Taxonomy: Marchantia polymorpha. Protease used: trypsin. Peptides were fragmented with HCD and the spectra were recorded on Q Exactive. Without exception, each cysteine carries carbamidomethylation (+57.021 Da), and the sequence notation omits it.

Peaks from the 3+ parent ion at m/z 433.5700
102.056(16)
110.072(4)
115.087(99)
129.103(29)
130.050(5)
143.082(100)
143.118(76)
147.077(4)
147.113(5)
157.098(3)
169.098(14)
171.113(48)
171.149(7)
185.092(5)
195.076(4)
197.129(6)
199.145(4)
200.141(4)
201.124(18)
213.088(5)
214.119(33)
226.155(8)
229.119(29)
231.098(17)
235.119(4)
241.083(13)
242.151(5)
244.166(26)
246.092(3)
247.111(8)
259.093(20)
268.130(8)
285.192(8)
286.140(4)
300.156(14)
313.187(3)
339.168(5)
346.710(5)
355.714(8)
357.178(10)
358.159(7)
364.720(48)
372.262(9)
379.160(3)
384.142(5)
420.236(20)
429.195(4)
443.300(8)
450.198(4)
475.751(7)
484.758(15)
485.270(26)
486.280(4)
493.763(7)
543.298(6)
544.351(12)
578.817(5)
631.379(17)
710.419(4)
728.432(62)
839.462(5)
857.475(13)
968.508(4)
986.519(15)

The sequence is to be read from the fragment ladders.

The neutral mass calculated from the precursor m/z 433.5700 and charge 3+ is 1297.688 Da.

The y ladder begins at 19.018 (water plus a proton) and is read from the C-terminus:
y1 147.113: +128.095 = K
y2 244.166: +97.053 = P
y3 372.262: +128.096 = K
y4 443.300: +71.038 = A
y5 544.351: +101.051 = T
y6 631.379: +87.028 = S
y7 728.432: +97.053 = P
y8 857.475: +129.043 = E
y9 986.519: +129.044 = E
MH+ minus the last y ion: 312.18 = a stretch that the mass alone does not identify

Beginning at a proton (1.007), read the b ions from the N-terminus:
b2 143.082: +142.075 = tentatively A + A
b3 214.119: +71.037 = A
b4 313.187: +99.068 = V

Sequence with mass gaps: [142.075 Da]AVEEPSTAKPK.

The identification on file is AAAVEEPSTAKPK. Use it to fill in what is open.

AA weighs 142.074, for the gap of 142.075.
Whole peptide: calculated 1297.688 Da, measured 1297.688.

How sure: 0.99
Marked peaks:
102.056	imm E
115.087	a2
129.103	y1-H2O
143.082	b2
143.118	AV-CO internal
147.113	y1
157.098	PS-CO internal
171.113	AV internal
185.092	PS internal
200.141	AK internal
201.124	VE-CO internal
214.119	b3
226.155	y2-H2O
229.119	VE internal
231.098	EE-CO internal
241.083	EE-H2O internal
242.151	AAV internal
244.166	y2
259.093	EE internal
268.130	PST-H2O internal
285.192	a4
286.140	PST internal
300.156	AVE internal
313.187	b4
355.714	y7-H2O(2+)
357.178	PSTA internal
358.159	VEE internal
364.720	y7(2+)
372.262	y3
420.236	y8-H2O(2+)
443.300	y4
484.758	y9-H2O(2+)
485.270	PSTAK internal
493.763	y9(2+)
543.298	y10(2+)
544.351	y5
578.817	y11(2+)
631.379	y6
710.419	y7-H2O
728.432	y7
839.462	y8-H2O
857.475	y8
968.508	y9-H2O
986.519	y9